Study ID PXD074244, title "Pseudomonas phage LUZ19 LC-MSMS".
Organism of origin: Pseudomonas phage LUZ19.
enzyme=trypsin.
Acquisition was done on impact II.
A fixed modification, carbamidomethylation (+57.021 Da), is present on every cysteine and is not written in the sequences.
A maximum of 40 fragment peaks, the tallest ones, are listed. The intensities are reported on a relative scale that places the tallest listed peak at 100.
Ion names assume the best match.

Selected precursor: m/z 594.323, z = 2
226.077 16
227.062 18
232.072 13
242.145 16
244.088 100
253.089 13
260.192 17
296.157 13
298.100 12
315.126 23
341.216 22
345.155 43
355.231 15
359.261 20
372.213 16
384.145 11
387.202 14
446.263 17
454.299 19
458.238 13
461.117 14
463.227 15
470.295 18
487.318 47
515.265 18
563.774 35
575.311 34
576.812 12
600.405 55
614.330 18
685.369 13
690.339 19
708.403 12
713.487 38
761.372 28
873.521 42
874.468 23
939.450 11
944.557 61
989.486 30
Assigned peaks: 226.077 -> b2-18, 227.062 -> b2-17, 232.072 -> internal AC, 242.145 -> internal IQ, 244.088 -> b2, 260.192 -> y2, 298.100 -> b3-17, 315.126 -> b3, 341.216 -> internal IQV, 345.155 -> internal ACL, 355.231 -> internal LIQ, 359.261 -> y3, 387.202 -> internal CLI, 454.299 -> internal LIQV, 458.238 -> internal ACLI, 470.295 -> y4-17, 487.318 -> y4, 600.405 -> y5, 713.487 -> y6, 873.521 -> y7, 944.557 -> y8
Best match: DQACLIQVIK
Confidence in the match: confident, 99%
Formula: C51H90N14O16S
Intensity explained: 64%
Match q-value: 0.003
Source protein: Major capsid protein (gp32, A9J7B7)
Location: 127-136
Organism: Pseudomonas phage
Order not fixed by the main ion series: D1-Q2, I9-K10